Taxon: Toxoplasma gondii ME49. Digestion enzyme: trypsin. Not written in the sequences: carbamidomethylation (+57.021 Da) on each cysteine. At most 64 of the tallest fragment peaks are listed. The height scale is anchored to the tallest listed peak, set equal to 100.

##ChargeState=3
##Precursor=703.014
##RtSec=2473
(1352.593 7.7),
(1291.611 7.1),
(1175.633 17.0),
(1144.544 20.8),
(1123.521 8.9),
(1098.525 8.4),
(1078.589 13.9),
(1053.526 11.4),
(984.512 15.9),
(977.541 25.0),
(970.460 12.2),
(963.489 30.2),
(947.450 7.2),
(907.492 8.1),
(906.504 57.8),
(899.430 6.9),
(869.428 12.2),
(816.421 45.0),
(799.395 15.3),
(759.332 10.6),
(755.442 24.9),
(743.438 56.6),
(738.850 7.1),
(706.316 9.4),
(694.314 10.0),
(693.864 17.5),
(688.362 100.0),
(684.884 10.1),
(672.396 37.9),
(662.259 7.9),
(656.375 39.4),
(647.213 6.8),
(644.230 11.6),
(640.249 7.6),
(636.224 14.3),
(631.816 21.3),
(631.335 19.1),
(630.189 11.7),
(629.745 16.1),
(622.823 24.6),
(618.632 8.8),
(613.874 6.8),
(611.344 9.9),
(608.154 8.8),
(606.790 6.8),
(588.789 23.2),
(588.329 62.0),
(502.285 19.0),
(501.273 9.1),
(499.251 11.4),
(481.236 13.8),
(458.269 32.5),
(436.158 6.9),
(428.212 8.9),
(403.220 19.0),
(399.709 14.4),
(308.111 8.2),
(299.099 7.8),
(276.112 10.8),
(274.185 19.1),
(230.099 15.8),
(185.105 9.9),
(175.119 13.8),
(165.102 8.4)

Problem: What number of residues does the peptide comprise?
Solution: Peptide length = 18 residues.

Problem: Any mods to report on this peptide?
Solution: No, nothing to report.

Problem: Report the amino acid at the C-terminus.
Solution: Arginine (R).

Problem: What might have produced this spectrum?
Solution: KLNSNVVNDCFQGEVEVR
Probability correct: 0.99
Next best: n/a

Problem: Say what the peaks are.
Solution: 175.12 [y1], 274.19 [y2], 399.71 [y7-H2O(2+)], 428.21 [int. VVND], 631.34 [y5], 656.38 [b6], 688.36 [y6], 738.85 [b13(2+)], 755.44 [b7], 799.40 [y7-NH3], 816.42 [y7], 963.49 [y8], 984.51 [b9], 1123.52 [y9], 1144.54 [b10], 1291.61 [b11], 1352.59 [y11]

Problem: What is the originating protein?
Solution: Ubiquitin specific protease 39 isoform 2, putative (TGME49_294360, A0A125YRG5), residues 302 to 319.

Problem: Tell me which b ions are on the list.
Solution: b6, b7, b9, b10, b11 and b13.

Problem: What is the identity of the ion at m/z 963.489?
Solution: The signal at m/z 963.489 corresponds to y8, namely the last 8 residues (FQGEVEVR), charge 1+.

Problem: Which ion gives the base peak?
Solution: m/z 688.362 is labelled y6, which refers to the last 6 residues (GEVEVR), charge 1+.